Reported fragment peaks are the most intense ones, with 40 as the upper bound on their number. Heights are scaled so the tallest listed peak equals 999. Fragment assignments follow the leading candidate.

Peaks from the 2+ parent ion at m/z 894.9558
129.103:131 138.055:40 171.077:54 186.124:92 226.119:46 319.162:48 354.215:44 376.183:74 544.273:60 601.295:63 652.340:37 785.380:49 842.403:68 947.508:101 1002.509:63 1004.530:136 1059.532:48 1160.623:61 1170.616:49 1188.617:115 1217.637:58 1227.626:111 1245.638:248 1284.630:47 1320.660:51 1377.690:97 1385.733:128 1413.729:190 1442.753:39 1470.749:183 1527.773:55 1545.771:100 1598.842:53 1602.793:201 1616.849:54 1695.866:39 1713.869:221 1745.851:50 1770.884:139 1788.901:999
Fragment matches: [(319.16, "y3 +KDG"), (376.18, "y4 +G"), (544.27, "y6 +PA"), (601.30, "y7 +G"), (785.38, "y9 +PS"), (842.40, "y10 +G"), (1320.66, "y15"), (1377.69, "y16 +G"), (1545.77, "y18 +PA"), (1602.79, "y19 +G"), (947.51, "b11"), (1004.53, "b12 +G"), (1188.62, "b14 +PS"), (1245.64, "b15 +G"), (1413.73, "b17 +PA"), (1470.75, "b18 +G"), (1598.84, "b19 +K"), (1713.87, "b20 +D"), (1527.77, "y18-H2O"), (226.12, "b3-H2O"), (1227.63, "b15-H2O"), (1695.87, "b20-H2O"), (1160.62, "a14"), (1217.64, "a15"), (1385.73, "a17"), (1442.75, "a18"), (1788.90, "prec"), (186.12, "internal-GK"), (354.22, "internal-PAGK")]
Candidate: SVGPAGPRGPAGPSGPAGKDG [99%]
PTMs: none | Elemental formula: C75H121N25O26 | Monoisotopic mass: 1787.8915 Da | Matched intensity: 84% | Protein match: Collagen alpha-2(I) chain (COL1A2, P08123)

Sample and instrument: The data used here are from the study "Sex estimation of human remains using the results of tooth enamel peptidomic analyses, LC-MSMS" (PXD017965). The sample material stems from Homo sapiens. Enamel etched with 1.5 M HCl (three 4-min or one 10-min incubation), dried, desalted on SDB-XC StageTips; nanoLC on 50 cm C18 column, Q Exactive Plus, data-dependent HCD MS/MS. Conditions of this sample: material: tooth enamel (archaeological remains). Data were acquired on peptides that had not been treated with a protease.